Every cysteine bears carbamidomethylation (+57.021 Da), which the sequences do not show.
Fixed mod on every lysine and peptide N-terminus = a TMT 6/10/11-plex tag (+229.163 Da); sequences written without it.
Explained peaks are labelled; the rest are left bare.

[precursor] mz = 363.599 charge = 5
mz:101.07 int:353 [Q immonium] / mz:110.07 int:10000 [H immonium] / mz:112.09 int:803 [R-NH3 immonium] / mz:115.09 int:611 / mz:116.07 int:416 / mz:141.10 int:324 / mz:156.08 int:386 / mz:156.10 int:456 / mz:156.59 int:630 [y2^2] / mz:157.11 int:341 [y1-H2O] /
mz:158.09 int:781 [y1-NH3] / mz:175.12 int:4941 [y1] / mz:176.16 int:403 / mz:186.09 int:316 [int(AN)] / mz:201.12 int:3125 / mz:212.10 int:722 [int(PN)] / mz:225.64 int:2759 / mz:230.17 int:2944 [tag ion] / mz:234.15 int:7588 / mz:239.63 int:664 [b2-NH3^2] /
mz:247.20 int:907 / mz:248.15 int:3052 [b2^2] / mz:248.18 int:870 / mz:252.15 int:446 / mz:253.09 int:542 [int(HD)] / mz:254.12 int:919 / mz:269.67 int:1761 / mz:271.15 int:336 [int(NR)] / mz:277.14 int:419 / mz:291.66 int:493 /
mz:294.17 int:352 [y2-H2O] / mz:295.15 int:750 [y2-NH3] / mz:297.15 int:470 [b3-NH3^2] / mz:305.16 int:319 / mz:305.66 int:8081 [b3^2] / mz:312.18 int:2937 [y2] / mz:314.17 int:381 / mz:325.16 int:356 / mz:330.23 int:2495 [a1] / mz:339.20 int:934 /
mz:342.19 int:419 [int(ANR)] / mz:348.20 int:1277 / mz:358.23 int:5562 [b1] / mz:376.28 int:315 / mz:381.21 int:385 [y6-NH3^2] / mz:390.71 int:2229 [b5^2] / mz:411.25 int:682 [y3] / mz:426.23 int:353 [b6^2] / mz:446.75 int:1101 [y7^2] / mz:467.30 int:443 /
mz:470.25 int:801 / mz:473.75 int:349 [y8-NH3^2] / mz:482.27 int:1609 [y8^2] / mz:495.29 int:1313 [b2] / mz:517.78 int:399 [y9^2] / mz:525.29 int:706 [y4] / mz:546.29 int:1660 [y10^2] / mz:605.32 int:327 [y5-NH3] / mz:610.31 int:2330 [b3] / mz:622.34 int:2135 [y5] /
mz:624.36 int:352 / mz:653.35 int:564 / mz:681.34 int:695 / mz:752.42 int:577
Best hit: QHDIGAANRPNVHR - 0.99
Chemical formula: C73[13C]4H125N28[15N]O22
Calculated mass: 1812.9659 Da
Matched intensity: 69%
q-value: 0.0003
From protein: S-adenosyl-L-methionine-dependent methyltransferase (CTHT_0029470, G0S859)
Location: 263-276
Protein's organism: Chaetomium thermophilum
Neutral mass: 1812.959 Da
Residues the ladder does not order: N8-R9

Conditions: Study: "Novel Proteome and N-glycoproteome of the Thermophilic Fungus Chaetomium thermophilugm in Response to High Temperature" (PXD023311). The sample under study is from Thermochaetoides thermophila. Conditions of this sample: strain: CGMCC 3.17990; material: mycelium; medium: CCM medium; time: 3 days growth; temperature: 30, 50 and 55 °C mixed in one TMT set; fraction: 7. Protein digestion was performed with trypsin. Run on Q Exactive Plus, fragmented with HCD.